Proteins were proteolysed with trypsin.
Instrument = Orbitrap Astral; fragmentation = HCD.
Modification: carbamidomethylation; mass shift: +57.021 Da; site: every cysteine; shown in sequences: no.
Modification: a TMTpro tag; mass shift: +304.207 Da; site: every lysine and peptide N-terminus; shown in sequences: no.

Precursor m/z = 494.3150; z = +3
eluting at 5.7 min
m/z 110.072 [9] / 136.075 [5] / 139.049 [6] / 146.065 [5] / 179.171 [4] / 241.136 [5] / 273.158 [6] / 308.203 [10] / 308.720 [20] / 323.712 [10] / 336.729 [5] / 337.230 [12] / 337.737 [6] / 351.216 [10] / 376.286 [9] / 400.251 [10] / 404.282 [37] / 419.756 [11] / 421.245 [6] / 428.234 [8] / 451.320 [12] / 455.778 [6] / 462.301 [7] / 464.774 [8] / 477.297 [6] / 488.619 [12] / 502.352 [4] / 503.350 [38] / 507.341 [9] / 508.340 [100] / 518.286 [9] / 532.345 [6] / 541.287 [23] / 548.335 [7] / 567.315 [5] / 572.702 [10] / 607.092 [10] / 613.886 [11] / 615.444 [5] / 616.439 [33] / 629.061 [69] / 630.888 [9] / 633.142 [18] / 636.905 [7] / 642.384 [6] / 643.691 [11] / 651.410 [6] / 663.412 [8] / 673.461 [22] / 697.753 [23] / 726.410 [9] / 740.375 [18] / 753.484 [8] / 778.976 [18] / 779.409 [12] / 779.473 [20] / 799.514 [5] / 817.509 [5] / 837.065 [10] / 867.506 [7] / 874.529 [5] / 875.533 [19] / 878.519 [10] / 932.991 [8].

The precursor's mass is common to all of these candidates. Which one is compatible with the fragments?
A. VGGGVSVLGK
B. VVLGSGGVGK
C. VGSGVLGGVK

VVLGSGGVGK, labeled B. Matched b and y ions: 3 for A, 8 for B and 5 for C.

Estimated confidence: 0.99
Identified fragments:
m/z 451.320: y1
m/z 508.340: y2
m/z 404.282: b1
m/z 503.350: b2
m/z 616.439: b3
m/z 673.461: b4
m/z 817.509: b6
m/z 874.529: b7
m/z 376.286: a1